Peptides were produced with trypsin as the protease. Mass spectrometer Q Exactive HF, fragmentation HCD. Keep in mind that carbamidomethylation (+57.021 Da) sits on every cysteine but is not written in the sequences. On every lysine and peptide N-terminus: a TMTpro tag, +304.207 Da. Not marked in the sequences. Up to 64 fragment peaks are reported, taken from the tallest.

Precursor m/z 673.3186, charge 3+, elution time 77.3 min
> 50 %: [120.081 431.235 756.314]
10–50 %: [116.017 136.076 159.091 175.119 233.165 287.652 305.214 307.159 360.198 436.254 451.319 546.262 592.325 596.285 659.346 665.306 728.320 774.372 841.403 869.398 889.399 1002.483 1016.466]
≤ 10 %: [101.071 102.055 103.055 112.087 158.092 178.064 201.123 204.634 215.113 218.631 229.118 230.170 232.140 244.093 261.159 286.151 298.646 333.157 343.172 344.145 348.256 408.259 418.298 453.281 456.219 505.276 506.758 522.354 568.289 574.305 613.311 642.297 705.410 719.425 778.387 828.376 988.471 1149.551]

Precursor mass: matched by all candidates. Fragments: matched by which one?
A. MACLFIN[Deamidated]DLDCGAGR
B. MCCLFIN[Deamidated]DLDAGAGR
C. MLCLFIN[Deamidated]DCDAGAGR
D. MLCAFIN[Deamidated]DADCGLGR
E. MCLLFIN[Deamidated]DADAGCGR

B, i.e. MCCLFIN[Deamidated]DLDAGAGR. Counting the matched b and y ions gives 4 for A, 15 for B, 6 for C, 3 for D and 4 for E.

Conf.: 99%
Peak labels: 120.081: imm F, 431.235: y5, 756.314: b3, 436.254: b1, 889.399: y9, 869.398: b4, 659.346: y7, 596.285: b2, 774.372: y8, 546.262: y6, 1002.483: y10, 175.119: y1, 728.320: a3, 841.403: a4, 360.198: y4, 233.165: LF-CO internal, 305.214: whole tag, 1016.466: b5, 158.092: y1-NH3, 344.145: IN[Deamidated]D internal, 1149.551: y11, 215.113: y2-NH3, 232.140: y2, 229.118: IN[Deamidated] internal, 201.123: IN[Deamidated]-CO internal, 112.087: imm R-NH3, 244.093: DAG internal, 343.172: y4-NH3, 408.259: a1, 568.289: a2, 988.471: a5, 286.151: y3-NH3, 261.159: LF internal